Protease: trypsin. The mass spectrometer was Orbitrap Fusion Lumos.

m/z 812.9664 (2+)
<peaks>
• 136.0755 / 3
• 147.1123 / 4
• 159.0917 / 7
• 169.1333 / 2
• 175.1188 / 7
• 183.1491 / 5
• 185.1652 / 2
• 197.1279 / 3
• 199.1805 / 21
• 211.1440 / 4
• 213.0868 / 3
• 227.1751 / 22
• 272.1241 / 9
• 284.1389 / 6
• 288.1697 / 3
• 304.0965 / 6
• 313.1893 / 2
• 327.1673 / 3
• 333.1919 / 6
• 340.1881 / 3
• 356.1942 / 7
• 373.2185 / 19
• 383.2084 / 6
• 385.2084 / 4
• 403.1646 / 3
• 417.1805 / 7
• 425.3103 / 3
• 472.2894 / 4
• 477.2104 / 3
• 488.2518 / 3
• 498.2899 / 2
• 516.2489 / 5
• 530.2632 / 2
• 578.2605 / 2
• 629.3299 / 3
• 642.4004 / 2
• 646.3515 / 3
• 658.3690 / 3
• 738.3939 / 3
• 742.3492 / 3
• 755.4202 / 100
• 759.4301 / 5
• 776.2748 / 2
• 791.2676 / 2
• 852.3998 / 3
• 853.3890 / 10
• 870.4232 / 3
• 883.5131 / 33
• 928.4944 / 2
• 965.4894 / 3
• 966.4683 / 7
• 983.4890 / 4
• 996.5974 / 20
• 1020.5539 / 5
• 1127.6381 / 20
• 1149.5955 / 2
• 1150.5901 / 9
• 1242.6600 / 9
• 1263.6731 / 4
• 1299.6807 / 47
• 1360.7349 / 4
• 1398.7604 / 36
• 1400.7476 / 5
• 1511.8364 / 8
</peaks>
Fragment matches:
ion	m/z
y1	175.1188
y3	373.2185
y4	472.2894
y5	658.3690
y6	755.4202
y7	883.5131
y8	996.5974
y9	1127.6381
y10	1242.6600
y11	1299.6807
y12	1398.7604
y13	1511.8364
b2	227.1751
b5	498.2899
b6	629.3299
y3-NH3	356.1942
y6-NH3	738.3939
a2	199.1805
internal VP-CO	169.1333
internal VP	197.1279
internal VGD	272.1241
internal PW	284.1389
internal GDM	304.0965
internal PWV	383.2084
internal LVGD	385.2084
internal VGDM	403.1646
internal GDML	417.1805
internal DMLK	488.2518
immonium W	159.0917
Call: ILVGDMLKPWVPTR
Confidence: 99%
Not ruled out: none
Formula: C76H125N19O18S; Calculated monoisotopic mass: 1623.9171 Da; Measured neutral mass: 1623.918 Da; Residues whose order the peaks leave open: P12-T13